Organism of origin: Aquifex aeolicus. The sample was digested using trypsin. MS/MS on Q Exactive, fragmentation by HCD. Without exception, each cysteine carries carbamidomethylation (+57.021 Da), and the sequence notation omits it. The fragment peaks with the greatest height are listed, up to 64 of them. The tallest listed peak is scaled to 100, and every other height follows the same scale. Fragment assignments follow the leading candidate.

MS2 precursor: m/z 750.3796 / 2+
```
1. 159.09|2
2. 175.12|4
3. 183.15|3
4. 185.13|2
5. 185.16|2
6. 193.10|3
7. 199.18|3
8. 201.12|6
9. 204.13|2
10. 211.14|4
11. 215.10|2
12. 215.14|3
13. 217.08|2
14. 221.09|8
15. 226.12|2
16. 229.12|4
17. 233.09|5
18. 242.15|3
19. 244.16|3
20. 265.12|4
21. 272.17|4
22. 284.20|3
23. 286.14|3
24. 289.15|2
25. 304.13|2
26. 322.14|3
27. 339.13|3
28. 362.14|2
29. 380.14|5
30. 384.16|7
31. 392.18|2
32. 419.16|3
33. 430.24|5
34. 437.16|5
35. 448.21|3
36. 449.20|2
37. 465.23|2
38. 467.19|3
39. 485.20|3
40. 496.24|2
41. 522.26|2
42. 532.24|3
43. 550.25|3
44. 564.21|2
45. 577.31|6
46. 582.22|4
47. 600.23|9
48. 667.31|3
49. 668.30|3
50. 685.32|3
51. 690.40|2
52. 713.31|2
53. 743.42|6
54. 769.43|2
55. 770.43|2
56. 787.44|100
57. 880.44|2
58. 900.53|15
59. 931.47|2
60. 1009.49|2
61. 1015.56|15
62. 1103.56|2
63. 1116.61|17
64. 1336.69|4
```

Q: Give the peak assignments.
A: 175.12 [y1+ +R]; 272.17 [y2+ +P]; 430.24 [y4+ +GT]; 577.31 [y5+ +F]; 690.40 [y6+ +I]; 787.44 [y7+ +P]; 900.53 [y8+ +I]; 1015.56 [y9+ +D]; 1116.61 [y10+ +T]; 1336.69 [y12+ +GY]; 221.09 [b2+ +YG]; 384.16 [b3+ +Y]; 485.20 [b4+ +T]; 600.23 [b5+ +D]; 713.31 [b6+ +I]; 769.43 [y7-H2O+]; 467.19 [b4-H2O+]; 582.22 [b5-H2O+]; 193.10 [a2+]; 685.32 [a6+]; 183.15 [internal IP-CO]; 201.12 [internal DI-CO]; 211.14 [internal IP]; 217.08 [internal TD]; 229.12 [internal DI]; 265.12 [internal YT]; 304.13 [internal GYT-H2O]; 322.14 [internal GYT]; 362.14 [internal YTD-H2O]; 380.14 [internal YTD]; 437.16 [internal GYTD]

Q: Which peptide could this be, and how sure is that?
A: YGYTDIPIFGTPR
Est. probability: 99%
Alternatives: n/a